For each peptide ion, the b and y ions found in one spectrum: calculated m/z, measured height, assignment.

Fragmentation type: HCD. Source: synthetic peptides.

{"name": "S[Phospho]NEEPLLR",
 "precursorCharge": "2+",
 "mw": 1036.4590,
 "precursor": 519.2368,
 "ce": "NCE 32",
 "peaks": [[175.119,30,"y(1)"],[249.674,10,"y(4)++"],[288.203,12,"y(2)"],[401.287,5,"y(3)"],[498.340,100,"y(4)"],[627.382,50,"y(5)"],[756.425,17,"y(6)"],[870.468,4,"y(7)"]]}

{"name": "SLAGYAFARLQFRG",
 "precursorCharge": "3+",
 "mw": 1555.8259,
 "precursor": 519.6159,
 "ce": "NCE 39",
 "peaks": [[201.123,29,"b(2)"],[232.140,1,"y(2)"],[272.160,2,"b(3)"],[379.209,3,"y(3)"],[424.248,2,"y(7)++"],[497.783,8,"y(8)++"],[507.267,4,"y(4)"],[533.301,16,"y(9)++"],[614.833,10,"y(10)++"],[620.352,8,"y(5)"],[643.344,41,"y(11)++"],[678.862,100,"y(12)++"]]}

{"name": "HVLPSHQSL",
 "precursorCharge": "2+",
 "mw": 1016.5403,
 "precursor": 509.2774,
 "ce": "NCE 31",
 "peaks": [[110.071,96,"imm H"],[132.102,15,"y(1)"],[219.134,15,"y(2)"],[237.135,100,"b(2)"],[336.185,31,"b(6)++"],[350.219,32,"b(3)"],[400.214,71,"b(7)++"],[443.730,28,"b(8)++"],[484.251,15,"y(4)"],[534.303,25,"b(5)"],[668.336,40,"y(6)"],[671.362,24,"b(6)"],[781.420,53,"y(7)"]]}

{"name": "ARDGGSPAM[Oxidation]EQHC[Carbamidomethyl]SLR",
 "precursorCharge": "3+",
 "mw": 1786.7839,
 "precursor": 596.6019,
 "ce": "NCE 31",
 "peaks": [[175.119,27,"y(1)"],[228.146,5,"b(2)"],[288.203,9,"y(2)"],[321.154,32,"b(7)++"],[336.666,41,"y(5)++"],[343.172,9,"b(3)"],[356.672,18,"b(8)++"],[375.235,23,"y(3)"],[400.695,9,"y(6)++"],[430.190,18,"b(9)++"],[465.217,14,"y(7)++"],[494.711,9,"b(10)++"],[535.266,82,"y(4)"],[538.734,23,"y(8)++"],[544.247,73,"b(6)"],[622.779,18,"y(10)++"],[627.270,9,"b(12)++"],[672.325,100,"y(5)"],[707.285,9,"b(13)++"],[712.337,86,"b(8)"],[723.317,5,"y(13)++"],[750.801,9,"b(14)++"],[780.830,9,"y(14)++"],[800.383,41,"y(6)"],[807.343,9,"b(15)++"],[859.373,18,"b(9)"],[929.426,41,"y(7)"],[988.415,18,"b(10)"],[1076.461,9,"y(8)"],[1116.474,14,"b(11)"]]}

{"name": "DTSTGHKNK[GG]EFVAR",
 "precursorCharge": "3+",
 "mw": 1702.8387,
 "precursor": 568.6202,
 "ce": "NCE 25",
 "peaks": [[175.119,5,"y(1)"],[217.082,19,"b(2)"],[432.240,7,"y(6)++"],[489.262,9,"y(7)++"],[492.293,16,"y(4)"],[542.263,14,"b(9)++"],[553.309,15,"y(8)++"],[599.242,5,"b(6)"],[606.784,20,"b(10)++"],[621.336,10,"y(5)"],[621.839,25,"y(9)++"],[650.349,37,"y(10)++"],[680.318,5,"b(11)++"],[700.873,33,"y(11)++"],[744.389,100,"y(12)++"]]}

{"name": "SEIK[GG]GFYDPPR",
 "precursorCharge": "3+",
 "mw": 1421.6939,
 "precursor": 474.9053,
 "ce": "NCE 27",
 "peaks": [[175.119,6,"y(1)"],[185.116,9,"y(3)++"],[217.082,27,"b(2)"],[242.629,3,"y(4)++"],[272.172,5,"y(2)"],[324.161,3,"y(5)++"],[330.166,3,"b(3)"],[369.224,100,"y(3)"],[484.251,16,"y(4)"],[547.275,10,"y(8)++"],[572.304,3,"b(4)"],[603.817,14,"y(9)++"],[629.325,2,"b(5)"],[647.315,13,"y(5)"],[668.338,1,"y(10)++"],[776.394,9,"b(6)"],[794.383,2,"y(6)"],[851.405,10,"y(7)"],[1054.484,1,"b(8)"]]}

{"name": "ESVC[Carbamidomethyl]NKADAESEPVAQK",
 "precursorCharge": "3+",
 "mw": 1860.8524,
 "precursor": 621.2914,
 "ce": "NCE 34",
 "peaks": [[147.113,12,"y(1)"],[217.082,18,"b(2)"],[271.668,22,"y(5)++"],[275.171,12,"y(2)"],[346.208,40,"y(3)"],[445.277,9,"y(4)"],[542.330,100,"y(5)"],[590.224,1,"b(5)"],[636.825,4,"y(12)++"],[671.372,8,"y(6)"],[693.847,3,"y(13)++"],[758.404,35,"y(7)"],[773.862,13,"y(14)++"],[823.396,7,"y(15)++"],[866.912,1,"y(16)++"],[904.383,4,"b(8)"],[958.484,9,"y(9)"],[975.420,3,"b(9)"],[1073.511,9,"y(10)"],[1104.463,3,"b(10)"],[1144.548,9,"y(11)"]]}

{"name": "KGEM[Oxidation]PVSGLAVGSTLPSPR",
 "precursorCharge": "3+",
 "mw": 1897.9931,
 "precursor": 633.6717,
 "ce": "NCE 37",
 "peaks": [[175.119,14,"y(1)"],[186.124,1,"b(2)"],[228.632,6,"y(4)++"],[272.172,9,"y(2)"],[315.166,2,"b(3)"],[329.665,2,"b(6)++"],[359.204,6,"y(3)"],[373.181,2,"b(7)++"],[401.692,4,"b(8)++"],[456.257,100,"y(4)"],[457.259,21,"y(9)++"],[458.234,10,"b(9)++"],[462.202,6,"b(4)"],[493.752,8,"b(10)++"],[543.287,2,"b(11)++"],[569.341,17,"y(5)"],[571.797,2,"b(12)++"],[658.323,7,"b(6)"],[670.388,17,"y(6)"],[722.379,3,"b(15)++"],[757.420,24,"y(7)"],[802.376,44,"b(8)"],[814.442,88,"y(8)"],[913.510,15,"y(9)"],[915.460,33,"b(9)"],[984.547,6,"y(10)"],[986.498,45,"b(10)"],[1085.566,3,"b(11)"],[1142.587,2,"b(12)"]]}

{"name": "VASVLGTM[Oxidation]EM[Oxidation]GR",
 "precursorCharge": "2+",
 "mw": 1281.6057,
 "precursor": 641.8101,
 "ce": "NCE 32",
 "peaks": [[171.113,37,"b(2)"],[175.119,8,"y(1)"],[232.140,7,"y(2)"],[258.145,48,"b(3)"],[357.213,14,"b(4)"],[378.654,2,"y(6)++"],[463.707,23,"y(8)++"],[470.297,4,"b(5)"],[508.218,7,"y(4)"],[513.241,2,"y(9)++"],[556.757,2,"y(10)++"],[592.276,2,"y(11)++"],[655.254,8,"y(5)"],[756.302,14,"y(6)"],[813.323,100,"y(7)"],[926.407,50,"y(8)"],[1025.475,5,"y(9)"],[1112.507,13,"y(10)"],[1183.545,3,"y(11)"]]}

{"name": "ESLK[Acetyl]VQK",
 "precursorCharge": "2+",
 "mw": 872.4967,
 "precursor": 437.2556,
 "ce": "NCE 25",
 "peaks": [[147.113,50,"y(1)"],[217.082,7,"b(2)"],[272.676,8,"y(4)++"],[275.171,39,"y(2)"],[329.218,31,"y(5)++"],[372.734,9,"y(6)++"],[374.240,100,"y(3)"],[500.271,3,"b(4)"],[544.345,79,"y(4)"],[599.340,3,"b(5)"],[657.429,34,"y(5)"],[744.461,12,"y(6)"]]}

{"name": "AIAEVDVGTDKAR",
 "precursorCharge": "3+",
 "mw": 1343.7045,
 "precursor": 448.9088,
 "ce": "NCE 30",
 "peaks": [[175.119,8,"y(1)"],[185.128,44,"b(2)"],[246.156,5,"y(2)"],[256.166,5,"b(3)"],[295.666,1,"y(5)++"],[324.177,8,"y(6)++"],[373.711,32,"y(7)++"],[374.251,18,"y(3)"],[385.208,2,"b(4)"],[431.225,30,"y(8)++"],[480.759,53,"y(9)++"],[489.278,8,"y(4)"],[545.280,19,"y(10)++"],[550.285,1,"b(11)++"],[580.799,69,"y(11)++"],[590.326,13,"y(5)"],[637.341,1,"y(12)++"],[647.347,100,"y(6)"],[746.416,39,"y(7)"],[861.442,58,"y(8)"],[960.511,24,"y(9)"]]}